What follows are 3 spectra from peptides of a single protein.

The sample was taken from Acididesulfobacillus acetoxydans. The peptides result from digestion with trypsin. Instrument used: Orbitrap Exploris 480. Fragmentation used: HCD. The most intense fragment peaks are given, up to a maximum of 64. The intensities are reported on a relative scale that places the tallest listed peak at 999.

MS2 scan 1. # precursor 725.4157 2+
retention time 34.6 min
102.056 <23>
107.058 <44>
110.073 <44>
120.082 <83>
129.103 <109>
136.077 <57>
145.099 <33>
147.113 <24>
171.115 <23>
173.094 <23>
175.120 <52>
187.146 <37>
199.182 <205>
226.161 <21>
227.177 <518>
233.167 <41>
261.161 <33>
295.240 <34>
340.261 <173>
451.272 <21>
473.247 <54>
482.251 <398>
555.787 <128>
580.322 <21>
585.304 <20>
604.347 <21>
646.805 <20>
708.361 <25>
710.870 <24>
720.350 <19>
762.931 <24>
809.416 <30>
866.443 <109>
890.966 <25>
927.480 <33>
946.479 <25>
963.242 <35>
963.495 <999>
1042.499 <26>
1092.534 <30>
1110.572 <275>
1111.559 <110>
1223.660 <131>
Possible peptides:
- LLIFPGTQEIYR (prob. 99%)
Peak annotations:
mz,ion
102.056,Imm-E
120.082,Imm-F
136.077,Imm-Y
175.120,y1
199.182,a2
227.177,b2
233.167,internal-IF-CO
261.161,internal-IF
340.261,b3
451.272,y3
473.247,y8-H2O++
482.251,y8++
555.787,y9++
809.416,y6
866.443,y7
946.479,y8-NH3
963.495,y8
1110.572,y9
1223.660,y10

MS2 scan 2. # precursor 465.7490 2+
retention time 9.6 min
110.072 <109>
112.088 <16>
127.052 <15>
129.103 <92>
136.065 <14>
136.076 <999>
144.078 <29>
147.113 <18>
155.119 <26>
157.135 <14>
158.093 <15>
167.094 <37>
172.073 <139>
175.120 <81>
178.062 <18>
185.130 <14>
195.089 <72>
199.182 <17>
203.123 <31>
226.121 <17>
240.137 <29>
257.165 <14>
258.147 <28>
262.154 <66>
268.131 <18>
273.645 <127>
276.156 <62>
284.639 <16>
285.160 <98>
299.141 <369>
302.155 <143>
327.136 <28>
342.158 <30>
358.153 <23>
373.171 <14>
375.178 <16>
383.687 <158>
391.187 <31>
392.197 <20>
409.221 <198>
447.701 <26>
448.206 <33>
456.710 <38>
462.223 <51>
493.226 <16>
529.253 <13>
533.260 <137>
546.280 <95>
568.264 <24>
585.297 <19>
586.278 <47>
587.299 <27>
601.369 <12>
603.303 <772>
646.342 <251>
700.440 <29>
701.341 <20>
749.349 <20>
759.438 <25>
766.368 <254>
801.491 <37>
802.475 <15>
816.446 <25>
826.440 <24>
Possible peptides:
- NGIIAADEK (prob. 99%)
Peak annotations:
mz,ion
129.103,y1-H2O
144.078,a2
147.113,y1
172.073,b2
257.165,a3
258.147,y2-H2O
268.131,b3-NH3
276.156,y2
285.160,b3
373.171,y3-H2O
391.187,y3
462.223,y4
533.260,y5
646.342,y6
759.438,y7
766.368,b8-H2O
816.446,y8

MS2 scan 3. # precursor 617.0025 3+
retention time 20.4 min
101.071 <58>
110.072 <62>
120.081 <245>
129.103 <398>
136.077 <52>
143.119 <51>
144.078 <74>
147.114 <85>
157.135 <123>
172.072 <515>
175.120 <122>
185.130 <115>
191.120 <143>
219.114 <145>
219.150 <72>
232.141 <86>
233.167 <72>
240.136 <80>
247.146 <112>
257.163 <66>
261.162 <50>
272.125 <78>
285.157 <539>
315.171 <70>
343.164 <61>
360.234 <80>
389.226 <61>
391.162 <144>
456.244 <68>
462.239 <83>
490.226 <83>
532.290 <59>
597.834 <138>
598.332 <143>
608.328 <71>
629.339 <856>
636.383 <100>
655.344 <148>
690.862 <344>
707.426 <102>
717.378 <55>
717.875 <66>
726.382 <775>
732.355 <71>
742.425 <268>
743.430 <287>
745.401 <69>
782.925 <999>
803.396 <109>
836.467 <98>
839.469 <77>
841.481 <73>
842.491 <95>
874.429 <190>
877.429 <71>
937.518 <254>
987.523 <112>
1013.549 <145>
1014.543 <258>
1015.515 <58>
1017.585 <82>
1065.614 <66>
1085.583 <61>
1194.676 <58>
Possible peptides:
- NGIIAADEKTEAYLKGR (prob. 99%)
Peak annotations:
mz,ion
136.077,Imm-Y
144.078,a2
157.135,internal-IA-CO
172.072,b2
175.120,y1
185.130,internal-IA
232.141,y2
257.163,a3
285.157,b3
360.234,y3
597.834,y10++
598.332,y10++ M+1
636.383,y5
655.344,b7
690.862,y12++
707.426,y6
717.378,y13-H2O++
717.875,y13-NH3++
726.382,y13++
782.925,y14++
836.467,y7
839.469,y15++
937.518,y8
1065.614,y9
Likely interfering peptide: FAGDVLPASAAGR/2 at m/z 616.33, with b2 219.114, b4 391.162, y6 532.290, y7 629.339, y8 742.425, y11 1013.549

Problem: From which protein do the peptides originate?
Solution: 3-isopropylmalate dehydratase large subunit (leuC, A0A8S0XXE3).

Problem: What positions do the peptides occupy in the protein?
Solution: NGIIAADEK (226-234), NGIIAADEKTEAYLKGR (226-242), LLIFPGTQEIYR (327-338).

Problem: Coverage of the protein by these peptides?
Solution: Coverage = 29/424 residues = 7%.